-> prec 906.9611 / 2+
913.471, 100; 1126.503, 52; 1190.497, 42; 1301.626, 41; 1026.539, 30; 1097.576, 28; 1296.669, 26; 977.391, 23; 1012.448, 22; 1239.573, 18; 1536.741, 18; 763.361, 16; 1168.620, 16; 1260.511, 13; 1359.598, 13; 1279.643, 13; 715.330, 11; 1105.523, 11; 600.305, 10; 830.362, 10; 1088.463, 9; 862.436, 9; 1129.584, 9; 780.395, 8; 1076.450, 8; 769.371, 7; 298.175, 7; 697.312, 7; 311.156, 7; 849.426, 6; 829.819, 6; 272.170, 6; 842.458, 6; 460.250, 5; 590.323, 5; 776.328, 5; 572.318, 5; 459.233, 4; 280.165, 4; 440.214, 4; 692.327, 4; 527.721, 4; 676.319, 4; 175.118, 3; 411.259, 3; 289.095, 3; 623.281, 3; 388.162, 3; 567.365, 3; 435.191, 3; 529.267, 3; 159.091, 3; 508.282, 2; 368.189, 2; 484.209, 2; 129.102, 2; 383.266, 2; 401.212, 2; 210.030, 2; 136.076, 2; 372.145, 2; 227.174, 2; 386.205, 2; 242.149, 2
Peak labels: y1+ +R 175.118 | y2+ +P 272.170 | y3+ +E 401.212 | y4+ +Q 529.267 | y5+ +A 600.305 | y6+ +D 715.330 | y7+ +D 830.362 | y8+ +M[Oxidation] 977.391 | y9+ +V 1076.450 | y10+ +N 1190.497 | y6-H2O+ 697.312 | y10-CH4SO+ 1126.503
Peptide candidates:
  LVPSLLNVM[Oxidation]DDAQEPR (very strong, 99%)
Molecular formula: C77H129N21O27S
Precursor mass error: -0.6 ppm
Matched intensity: 25%
Backbone bonds with an ion: 10 of 15
Protein match: TOG domain-containing protein (PPAR00522_LOCUS16125, A0A7S0VCH6)
Order not fixed by the main ion series: L1-L6

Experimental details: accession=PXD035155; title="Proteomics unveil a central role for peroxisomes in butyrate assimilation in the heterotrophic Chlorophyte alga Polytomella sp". The specimen is from Polytomella sp. SAG 198.80. Recorded for this sample: strain: SAG 198.80; material: cells; medium: HBP medium with butyrate (1 gC/L); time: exponential growth phase. Digestion protease: trypsin. Data were collected on Q Exactive HF.